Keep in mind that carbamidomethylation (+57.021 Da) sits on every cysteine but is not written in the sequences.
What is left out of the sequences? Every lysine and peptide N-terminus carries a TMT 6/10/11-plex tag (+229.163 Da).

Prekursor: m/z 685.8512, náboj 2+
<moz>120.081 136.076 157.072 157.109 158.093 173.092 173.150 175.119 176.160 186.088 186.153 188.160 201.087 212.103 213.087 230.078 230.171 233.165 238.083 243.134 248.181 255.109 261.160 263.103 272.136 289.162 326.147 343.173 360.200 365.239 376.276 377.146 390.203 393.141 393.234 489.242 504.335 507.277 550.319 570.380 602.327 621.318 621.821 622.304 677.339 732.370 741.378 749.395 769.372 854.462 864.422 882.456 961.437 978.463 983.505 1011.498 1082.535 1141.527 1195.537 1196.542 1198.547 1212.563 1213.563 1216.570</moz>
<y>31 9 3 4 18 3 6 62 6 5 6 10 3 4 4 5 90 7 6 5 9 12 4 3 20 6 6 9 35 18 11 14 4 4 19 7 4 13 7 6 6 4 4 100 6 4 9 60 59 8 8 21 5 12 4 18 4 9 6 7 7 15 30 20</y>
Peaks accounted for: y1+ +R 175.119, y2+ +N 289.162, y3+ +A 360.200, y4+ +E 489.242, y5+ +I 602.327, y6+ +F 749.395, y7+ +D 864.422, y8+ +N 978.463, b1+ +Y 393.234, b2+ +N 507.277, b3+ +D 622.304, b4+ +F 769.372, b5+ +I 882.456, b6+ +E 1011.498, b7+ +A 1082.535, y1-H2O+ 157.109, y1-NH3+ 158.093, y2-NH3+ 272.136, y3-NH3+ 343.173, y6-NH3+ 732.370, y8-NH3+ 961.437, a1+ 365.239, a4+ 741.378, a5+ 854.462, a6+ 983.505, p-NH3++ 677.339, int. EA-CO 173.092, int. AN 186.088, int. EA 201.087, int. ND 230.078, int. FI-CO 233.165, int. IE 243.134, int. FI 261.160, int. DF 263.103, int. NDF 377.146, int. FIE 390.203, imm(F) 120.081, imm(Y) 136.076, intact tag 230.171
Suggested sequence: YNDFIEANR
Estimated confidence: 0.99
PTMs: only the fixed ones | Precursor error: +3.6 ppm | Matched intensity: 78% | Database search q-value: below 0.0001 | Protein: Rho GTPase-activating protein 23 (Arhgap23, Q69ZH9) | Neutral mass: 1369.688 Da | Order not fixed by the main ion series: none

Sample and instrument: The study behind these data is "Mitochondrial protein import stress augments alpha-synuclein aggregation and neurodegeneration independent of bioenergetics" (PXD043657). In terms of species, the sample is from Mus musculus. Triton X-100 insoluble spinal cord fraction, EasyPep trypsin/Lys-C digestion, TMT labelling, pooled, high-pH reversed-phase fractionation into 8 fractions, 135 min nanoLC gradient, Orbitrap Fusion Lumos, MS2 at 50k resolution. The sample: material: spinal cord, Triton X-100 insoluble fraction; extract: 0.5% Triton X-100 insoluble fraction. The protein sample was treated with trypsin for digestion. The instrument in this experiment was Orbitrap Fusion Lumos.